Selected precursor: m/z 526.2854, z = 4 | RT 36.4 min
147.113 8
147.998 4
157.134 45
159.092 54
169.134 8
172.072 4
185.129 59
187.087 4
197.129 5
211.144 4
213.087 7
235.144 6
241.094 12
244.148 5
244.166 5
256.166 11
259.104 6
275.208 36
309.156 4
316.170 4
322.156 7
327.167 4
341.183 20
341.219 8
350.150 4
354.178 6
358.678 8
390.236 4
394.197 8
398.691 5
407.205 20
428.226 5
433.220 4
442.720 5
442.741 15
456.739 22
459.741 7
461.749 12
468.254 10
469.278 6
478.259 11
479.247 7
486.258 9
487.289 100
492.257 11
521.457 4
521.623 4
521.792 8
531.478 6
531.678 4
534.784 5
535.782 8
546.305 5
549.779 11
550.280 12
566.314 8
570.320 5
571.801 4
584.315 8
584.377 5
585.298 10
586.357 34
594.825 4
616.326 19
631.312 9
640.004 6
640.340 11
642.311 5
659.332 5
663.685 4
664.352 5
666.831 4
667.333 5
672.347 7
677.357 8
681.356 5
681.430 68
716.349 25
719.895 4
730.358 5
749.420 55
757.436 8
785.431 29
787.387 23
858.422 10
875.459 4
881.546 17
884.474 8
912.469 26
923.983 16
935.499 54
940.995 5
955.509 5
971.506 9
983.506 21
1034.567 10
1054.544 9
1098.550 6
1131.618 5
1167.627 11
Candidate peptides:
1) LAAPGRSNFGPVWYVPDKK (confident, 99%)
Elemental formula: C99H148N26O25 | Monoisotopic mass: 2101.1109 Da | Precursor error: +0.8 ppm | From protein: Protein Shroom2 (SHROOM2, Q13796) | Position in protein: 290-308 | Order not shown by the fragments: G5-F9
Fragment assignments:
147.113,y1
157.134,a2
159.092,immonium W
169.134,internal-PV-CO
185.129,b2
197.129,internal-PV
213.087,internal-PD
235.144,y4-H2O²⁺
244.148,y4²⁺
256.166,b3
275.208,y2
322.156,internal-WY-CO
341.183,internal-PDK
350.150,internal-WY
390.236,y3
459.741,y7-NH3²⁺
468.254,y7²⁺
469.278,y4-H2O
486.258,b10²⁺
487.289,y4
534.784,b11²⁺
566.314,y9²⁺
584.315,b12²⁺
586.357,y5
594.825,y10²⁺
616.326,y16³⁺
640.004,y17³⁺
640.340,y17³⁺ iso1
663.685,y18³⁺
677.357,b13²⁺
749.420,y6
875.459,y15²⁺
923.983,y16²⁺
935.499,y7
971.506,b10
1034.567,y8
1131.618,y9
1167.627,b12

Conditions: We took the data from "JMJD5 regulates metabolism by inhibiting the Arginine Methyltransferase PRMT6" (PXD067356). The study covers Homo sapiens and Mus musculus. Peptides were produced with trypsin as the protease. Fragmentation by HCD; spectra measured on Orbitrap Fusion Lumos.